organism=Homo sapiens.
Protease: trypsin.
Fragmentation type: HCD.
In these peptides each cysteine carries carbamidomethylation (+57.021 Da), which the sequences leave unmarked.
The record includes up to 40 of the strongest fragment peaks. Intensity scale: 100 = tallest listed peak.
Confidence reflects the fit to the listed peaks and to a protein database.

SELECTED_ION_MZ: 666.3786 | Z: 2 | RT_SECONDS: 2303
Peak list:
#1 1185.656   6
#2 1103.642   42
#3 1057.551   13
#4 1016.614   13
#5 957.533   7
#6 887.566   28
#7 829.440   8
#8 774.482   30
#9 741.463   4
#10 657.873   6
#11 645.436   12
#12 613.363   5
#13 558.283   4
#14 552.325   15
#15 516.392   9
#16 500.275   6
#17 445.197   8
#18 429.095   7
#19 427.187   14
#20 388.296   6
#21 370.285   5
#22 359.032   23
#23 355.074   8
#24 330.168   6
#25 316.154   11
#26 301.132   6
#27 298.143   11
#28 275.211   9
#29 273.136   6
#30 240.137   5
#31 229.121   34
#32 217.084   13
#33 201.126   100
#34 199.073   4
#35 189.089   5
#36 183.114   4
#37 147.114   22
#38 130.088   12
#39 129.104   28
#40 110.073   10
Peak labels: a_2 = 201.126, y_9 = 1103.642, b_2 = 229.121, y_6 = 774.482, y_1-H2O = 129.104, y_7 = 887.566, y_1 = 147.114, y_9++ = 552.325, b_4-H2O = 427.187, int(SE) = 217.084, y_8 = 1016.614, b_9 = 1057.551, y_5 = 645.436, y_1-NH3 = 130.088, b_3 = 316.154, b_3-H2O = 298.143, y_4 = 516.392, y_2 = 275.211, b_4 = 445.197, b_10 = 1185.656, int(LEEK) = 500.275, int(LSE) = 330.168, y_3 = 388.296, p-NH3++ = 657.873, int(SE-CO) = 189.089, y_3-H2O = 370.285, b_5 = 558.283, int(SE-H2O) = 199.073
Match: DLSELEEKLKK
Confidence in the match: almost certain, 99%
Formula: C58H102N14O21; Calculated mass: 1330.7344 Da; Explained intensity: 84%; Cleavages seen: 9 of 10; Source protein: Leucine carboxyl methyltransferase 1 (LCMT1, Q9UIC8); Location: 174-184; Species: Homo sapiens; Neutral mass: 1330.743 Da